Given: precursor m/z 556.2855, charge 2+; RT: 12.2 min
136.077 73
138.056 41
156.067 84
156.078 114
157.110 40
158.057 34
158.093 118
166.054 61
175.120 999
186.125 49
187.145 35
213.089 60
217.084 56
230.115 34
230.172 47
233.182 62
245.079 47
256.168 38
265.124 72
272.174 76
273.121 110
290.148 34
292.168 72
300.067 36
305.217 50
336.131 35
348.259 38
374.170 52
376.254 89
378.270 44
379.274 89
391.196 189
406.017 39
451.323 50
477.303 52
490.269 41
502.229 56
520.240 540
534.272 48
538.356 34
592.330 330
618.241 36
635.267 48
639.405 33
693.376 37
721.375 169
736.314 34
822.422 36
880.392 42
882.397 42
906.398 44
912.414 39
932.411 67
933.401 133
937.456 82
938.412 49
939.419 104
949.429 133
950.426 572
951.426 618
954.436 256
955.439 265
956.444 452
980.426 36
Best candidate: (+304.21)-ATDETDR [99%]
Elemental formula: C38[13C]7H75N11[15N]2O19
Calculated monoisotopic mass: 1110.5478 Da
Error: +7.8 ppm
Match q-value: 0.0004
Neutral mass: 1110.556 Da
Labelled peaks:
157.11 → y1-H2O
158.09 → y1-NH3
175.12 → y1
217.08 → TD internal
245.08 → DE internal
273.12 → y2-NH3
290.15 → y2
305.22 → intact tag
348.26 → a1
374.17 → y3-NH3
376.25 → b1
391.20 → y3
477.30 → b2
502.23 → y4-H2O
520.24 → y4
592.33 → b3
618.24 → y5-NH3
635.27 → y5
693.38 → a4
721.38 → b4
736.31 → y6
822.42 → b5
937.46 → b6

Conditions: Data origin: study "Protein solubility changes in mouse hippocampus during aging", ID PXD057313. This one is from Mus musculus. Sample conditions: run type: fraction series; material: hippocampus; fraction: 7. For digestion, trypsin was used. The instrument was Orbitrap Exploris 480, and the fragmentation method was HCD.